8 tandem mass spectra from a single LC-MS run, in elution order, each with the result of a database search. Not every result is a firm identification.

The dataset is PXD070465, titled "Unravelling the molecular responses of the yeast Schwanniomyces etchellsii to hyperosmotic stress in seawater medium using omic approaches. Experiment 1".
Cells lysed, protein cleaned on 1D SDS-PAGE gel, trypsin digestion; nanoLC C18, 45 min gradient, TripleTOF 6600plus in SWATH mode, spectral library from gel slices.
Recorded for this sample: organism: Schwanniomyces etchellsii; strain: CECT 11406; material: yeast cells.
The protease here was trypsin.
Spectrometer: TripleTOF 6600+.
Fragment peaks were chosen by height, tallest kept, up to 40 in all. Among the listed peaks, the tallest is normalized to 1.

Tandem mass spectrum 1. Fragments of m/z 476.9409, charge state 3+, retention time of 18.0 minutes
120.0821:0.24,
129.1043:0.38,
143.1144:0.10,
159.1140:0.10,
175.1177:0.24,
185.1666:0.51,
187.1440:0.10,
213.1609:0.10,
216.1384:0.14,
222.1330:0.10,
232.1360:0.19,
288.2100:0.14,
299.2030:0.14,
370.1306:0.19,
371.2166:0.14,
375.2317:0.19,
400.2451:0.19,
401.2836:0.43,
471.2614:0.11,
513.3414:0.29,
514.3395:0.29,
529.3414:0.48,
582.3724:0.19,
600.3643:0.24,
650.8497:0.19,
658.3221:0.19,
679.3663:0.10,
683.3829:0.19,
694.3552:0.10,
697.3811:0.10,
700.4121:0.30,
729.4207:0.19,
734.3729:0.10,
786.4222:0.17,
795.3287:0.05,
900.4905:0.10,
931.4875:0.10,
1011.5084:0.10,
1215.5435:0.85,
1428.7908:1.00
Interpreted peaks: y1 (175.1177), y3 (401.2836), y4 (529.3414), y6 (700.4121), y12^2+ (650.8497), b3 (299.2030), b4 (400.2451), b5 (513.3414), b6 (600.3643), b7 (729.4207), b8 (786.4222), b9 (900.4905), y6-NH3 (683.3829), b6-H2O (582.3724), b10-NH3 (1011.5084), precursor-NH3^3+ (471.2614)
Call: KGITLSEGNQLLR (90%)
Elemental formula: C61H109N19O20; Residues the ladder does not order: G2-I3

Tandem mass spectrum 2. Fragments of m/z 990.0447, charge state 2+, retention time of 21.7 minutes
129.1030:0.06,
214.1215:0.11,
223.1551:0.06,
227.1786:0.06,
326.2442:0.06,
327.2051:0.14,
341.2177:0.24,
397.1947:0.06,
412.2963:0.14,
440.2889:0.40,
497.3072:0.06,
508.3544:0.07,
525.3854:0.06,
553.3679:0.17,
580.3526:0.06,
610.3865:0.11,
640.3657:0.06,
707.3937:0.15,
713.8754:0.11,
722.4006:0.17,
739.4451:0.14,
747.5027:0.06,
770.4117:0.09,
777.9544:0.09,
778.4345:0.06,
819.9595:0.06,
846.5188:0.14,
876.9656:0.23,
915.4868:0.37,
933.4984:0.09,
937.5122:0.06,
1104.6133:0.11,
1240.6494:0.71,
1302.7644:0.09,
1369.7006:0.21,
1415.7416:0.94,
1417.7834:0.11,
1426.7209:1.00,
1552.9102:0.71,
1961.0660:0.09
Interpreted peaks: y8 (915.4868), y11 (1240.6494), y12 (1369.7006), y13 (1426.7209), y13^2+ (713.8754), y14^2+ (770.4117), y16^2+ (876.9656), y17^2+ (933.4984), b2 (227.1786), b3 (341.2177), b4 (440.2889), b5 (553.3679), b6 (610.3865), b7 (739.4451), y1-H2O (129.1030), b7-NH3 (722.4006), a4 (412.2963), internal-NV (214.1215), internal-INV (327.2051)
Call: IINVIGEPIDERGPIESK (90%)
Elemental formula: C87H147N23O29; Residues the ladder does not order: P8-D10, E11-K18

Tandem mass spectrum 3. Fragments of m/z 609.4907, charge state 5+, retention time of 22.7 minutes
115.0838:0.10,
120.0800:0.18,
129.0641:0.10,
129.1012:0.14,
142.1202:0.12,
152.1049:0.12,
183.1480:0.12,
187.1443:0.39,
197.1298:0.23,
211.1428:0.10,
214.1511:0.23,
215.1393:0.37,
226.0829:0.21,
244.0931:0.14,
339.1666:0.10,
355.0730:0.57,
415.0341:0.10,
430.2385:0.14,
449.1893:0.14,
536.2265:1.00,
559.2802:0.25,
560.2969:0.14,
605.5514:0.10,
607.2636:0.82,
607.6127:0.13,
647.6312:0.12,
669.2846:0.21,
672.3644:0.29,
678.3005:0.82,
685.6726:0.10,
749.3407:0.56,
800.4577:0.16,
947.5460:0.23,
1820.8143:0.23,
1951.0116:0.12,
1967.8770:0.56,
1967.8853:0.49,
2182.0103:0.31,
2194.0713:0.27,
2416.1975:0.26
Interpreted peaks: y3 (449.1893), y4 (536.2265), y5 (607.2636), y6 (678.3005), y7 (749.3407), b2 (215.1393), b18 (2182.0103), b2-H2O (197.1298), a2 (187.1443), internal-PI-CO (183.1480), internal-PI (211.1428), imm. F (120.0800)
Call: LTPIEFEKDDDTNHHIEFIAAASNC(+57.02)R (90%)
Elemental formula: C131H199N37O45S; Residues the ladder does not order: L1-T2, P3-F18, N24-R26

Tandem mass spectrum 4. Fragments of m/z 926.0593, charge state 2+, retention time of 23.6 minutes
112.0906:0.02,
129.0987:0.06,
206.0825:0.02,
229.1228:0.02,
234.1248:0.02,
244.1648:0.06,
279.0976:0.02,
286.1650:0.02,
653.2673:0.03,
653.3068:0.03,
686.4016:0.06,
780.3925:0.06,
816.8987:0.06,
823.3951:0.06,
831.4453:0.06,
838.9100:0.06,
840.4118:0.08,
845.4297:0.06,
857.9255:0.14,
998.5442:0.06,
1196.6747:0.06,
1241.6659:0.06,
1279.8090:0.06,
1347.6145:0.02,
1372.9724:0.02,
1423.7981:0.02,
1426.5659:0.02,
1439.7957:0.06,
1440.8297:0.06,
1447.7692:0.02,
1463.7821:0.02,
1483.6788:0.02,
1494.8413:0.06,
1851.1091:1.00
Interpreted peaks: y2 (244.1648), y6 (686.4016), y12 (1279.8090), precursor (1851.1091)
Call: GLIKC(+57.02)PIKVVGLSELPK (60%)

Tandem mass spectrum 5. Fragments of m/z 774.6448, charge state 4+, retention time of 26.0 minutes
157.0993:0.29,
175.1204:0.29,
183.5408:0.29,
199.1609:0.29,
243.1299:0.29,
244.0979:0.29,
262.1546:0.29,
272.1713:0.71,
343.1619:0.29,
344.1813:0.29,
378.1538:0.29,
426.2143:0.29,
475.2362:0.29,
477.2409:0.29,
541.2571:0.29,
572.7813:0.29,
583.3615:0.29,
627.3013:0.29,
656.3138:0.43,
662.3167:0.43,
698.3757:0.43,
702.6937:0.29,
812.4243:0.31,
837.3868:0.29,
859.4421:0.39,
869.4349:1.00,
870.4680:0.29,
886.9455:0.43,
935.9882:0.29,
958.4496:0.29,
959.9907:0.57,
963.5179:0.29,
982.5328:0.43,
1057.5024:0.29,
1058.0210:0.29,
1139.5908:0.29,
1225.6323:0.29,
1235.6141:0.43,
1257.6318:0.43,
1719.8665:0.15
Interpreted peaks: y1 (175.1204), y2 (272.1713), y5 (583.3615), y6 (698.3757), y7 (812.4243), y8 (869.4349), y9 (982.5328), y11 (1225.6323), b8^3+ (344.1813), b9^2+ (572.7813), b10 (1257.6318), b17^2+ (935.9882), b19^2+ (1057.5024), y8-H2O^2+ (426.2143), internal-VQD (343.1619)
Call: VYRHELMTNIGETAGVVQDIGNDPTLPR (90%)
Elemental formula: C133H215N39O44S; Residues the ladder does not order: V1-T8, G11-V17, Q18-D19, P24-L26

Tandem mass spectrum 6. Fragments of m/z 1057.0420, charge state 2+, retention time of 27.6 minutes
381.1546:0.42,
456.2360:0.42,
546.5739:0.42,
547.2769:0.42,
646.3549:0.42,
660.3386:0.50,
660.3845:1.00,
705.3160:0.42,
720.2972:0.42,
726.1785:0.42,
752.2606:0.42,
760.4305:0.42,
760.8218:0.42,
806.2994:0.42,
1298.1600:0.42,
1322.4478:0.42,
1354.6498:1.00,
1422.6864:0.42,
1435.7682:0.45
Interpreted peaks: y13 (1354.6498), b5 (547.2769), b6 (660.3845)
Call: FKDGVIVAADNMGSYGSLLR (60%)

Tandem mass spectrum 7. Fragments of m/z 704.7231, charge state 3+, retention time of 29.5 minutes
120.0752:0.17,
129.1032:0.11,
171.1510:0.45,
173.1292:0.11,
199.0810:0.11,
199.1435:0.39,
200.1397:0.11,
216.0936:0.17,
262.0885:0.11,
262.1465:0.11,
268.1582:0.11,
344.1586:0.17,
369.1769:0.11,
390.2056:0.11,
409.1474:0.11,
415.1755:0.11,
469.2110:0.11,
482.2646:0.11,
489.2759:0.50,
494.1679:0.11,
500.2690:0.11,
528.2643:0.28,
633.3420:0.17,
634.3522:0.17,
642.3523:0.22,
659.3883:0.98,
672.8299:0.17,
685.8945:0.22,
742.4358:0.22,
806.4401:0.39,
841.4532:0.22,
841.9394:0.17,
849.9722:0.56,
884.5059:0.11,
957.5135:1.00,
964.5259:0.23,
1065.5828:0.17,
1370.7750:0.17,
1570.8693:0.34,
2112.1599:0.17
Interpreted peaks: y8 (884.5059), y13^2+ (642.3523), y14 (1370.7750), y15^2+ (742.4358), y16 (1570.8693), y17^2+ (849.9722), y19^2+ (957.5135), b2 (199.1435), y4-NH3 (489.2759), y17-NH3^2+ (841.4532), a2 (171.1510), precursor (2112.1599), internal-SQQ (344.1586)
Call: VVSQQSLSGTGALHLAGAFLR (90%)
Elemental formula: C93H154N28O28; Residues the ladder does not order: S3-Q4, G9-L13, H14-R21

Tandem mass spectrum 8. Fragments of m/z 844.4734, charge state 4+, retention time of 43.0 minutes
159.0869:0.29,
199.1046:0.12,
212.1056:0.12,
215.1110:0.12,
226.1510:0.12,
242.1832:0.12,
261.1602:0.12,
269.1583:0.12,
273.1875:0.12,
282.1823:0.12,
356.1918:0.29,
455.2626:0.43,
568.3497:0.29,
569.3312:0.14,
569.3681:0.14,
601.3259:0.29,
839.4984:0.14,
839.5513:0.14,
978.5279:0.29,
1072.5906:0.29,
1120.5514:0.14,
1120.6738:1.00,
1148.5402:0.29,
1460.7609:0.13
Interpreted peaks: y8 (839.4984), y11 (1120.6738), b4 (356.1918), b6 (568.3497), internal-LPA (282.1823)
Call: AIGNIVTGNDYQTQIVINAGVLPALAPLLNSPK (60%)